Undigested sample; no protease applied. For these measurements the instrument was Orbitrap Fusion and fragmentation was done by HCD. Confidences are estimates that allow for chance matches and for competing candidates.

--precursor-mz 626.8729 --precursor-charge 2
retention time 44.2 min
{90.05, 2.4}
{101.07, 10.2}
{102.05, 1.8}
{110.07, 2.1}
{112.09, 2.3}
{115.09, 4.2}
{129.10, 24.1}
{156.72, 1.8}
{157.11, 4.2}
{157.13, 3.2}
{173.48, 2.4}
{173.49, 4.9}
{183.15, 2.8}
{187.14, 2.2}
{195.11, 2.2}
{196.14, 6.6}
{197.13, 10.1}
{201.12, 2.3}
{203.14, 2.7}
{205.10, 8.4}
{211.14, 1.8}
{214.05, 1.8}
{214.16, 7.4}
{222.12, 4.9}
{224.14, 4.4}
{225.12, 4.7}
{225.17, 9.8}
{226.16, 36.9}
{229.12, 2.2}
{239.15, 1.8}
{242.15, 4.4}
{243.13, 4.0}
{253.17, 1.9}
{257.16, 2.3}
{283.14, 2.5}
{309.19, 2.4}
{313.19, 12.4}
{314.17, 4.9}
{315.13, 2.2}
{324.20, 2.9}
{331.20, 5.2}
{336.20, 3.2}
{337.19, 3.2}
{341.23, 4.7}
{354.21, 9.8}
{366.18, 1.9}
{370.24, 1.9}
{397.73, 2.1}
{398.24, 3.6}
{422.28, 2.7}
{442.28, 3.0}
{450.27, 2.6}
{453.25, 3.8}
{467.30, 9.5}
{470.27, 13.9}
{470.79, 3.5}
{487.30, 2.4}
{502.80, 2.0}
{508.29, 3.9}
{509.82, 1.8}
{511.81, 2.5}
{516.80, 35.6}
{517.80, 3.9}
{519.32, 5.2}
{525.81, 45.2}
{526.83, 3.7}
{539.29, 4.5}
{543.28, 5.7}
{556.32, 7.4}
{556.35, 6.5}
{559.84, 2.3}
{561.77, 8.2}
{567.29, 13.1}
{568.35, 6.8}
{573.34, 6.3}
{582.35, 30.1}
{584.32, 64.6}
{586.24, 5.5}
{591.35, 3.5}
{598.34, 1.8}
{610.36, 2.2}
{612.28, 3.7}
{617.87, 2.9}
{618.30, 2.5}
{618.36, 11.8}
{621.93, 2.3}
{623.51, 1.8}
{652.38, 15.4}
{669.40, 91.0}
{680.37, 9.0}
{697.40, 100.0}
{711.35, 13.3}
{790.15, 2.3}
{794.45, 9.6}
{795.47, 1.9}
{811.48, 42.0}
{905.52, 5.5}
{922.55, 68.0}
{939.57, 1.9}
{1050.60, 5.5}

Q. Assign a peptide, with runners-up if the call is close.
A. RIAENLPKQLA (0.99)

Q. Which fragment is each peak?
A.
y1: 90.05
imm. Q: 101.07
imm. E: 102.05
imm. R-NH3: 112.09
internal LP-CO: 183.15
y2: 203.14
internal LP: 211.14
internal QL-CO: 214.16
internal PK: 226.16
internal QL: 242.15
b2-NH3: 253.17
internal KQ: 257.16
y3-H2O: 313.19
y3-NH3: 314.17
internal AEN: 315.13
b3-NH3: 324.20
y3: 331.20
b3: 341.23
internal PKQ: 354.21
internal KQL: 370.24
b7²⁺: 397.73
a4: 442.28
b4-NH3: 453.25
internal LPKQ: 467.30
b4: 470.27
b9-H2O²⁺: 516.80
b9²⁺: 525.81
a5: 556.32
y5: 556.35
b5-NH3: 567.29
b10-H2O²⁺: 573.34
b10²⁺: 582.35
b5: 584.32
precursor-H2O²⁺: 617.87
precursor-NH3²⁺: 618.36
a6: 669.40
b6-NH3: 680.37
b6: 697.40
b7: 794.45
b8-NH3: 905.52
b8: 922.55
b9: 1050.60

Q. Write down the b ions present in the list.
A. b3, b4, b5, b6, b7, b8, b9 and b10.

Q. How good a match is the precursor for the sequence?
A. Taking 626.8722 as the calculated m/z, the error equals +1.1 ppm.

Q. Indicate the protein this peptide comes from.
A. Zinc finger RNA-binding protein (ZFR, Q96KR1), residues 823 to 833.

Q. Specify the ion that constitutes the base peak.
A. Peak m/z 697.40 -> b6: the first 6 residues (RIAENL), charge 1+.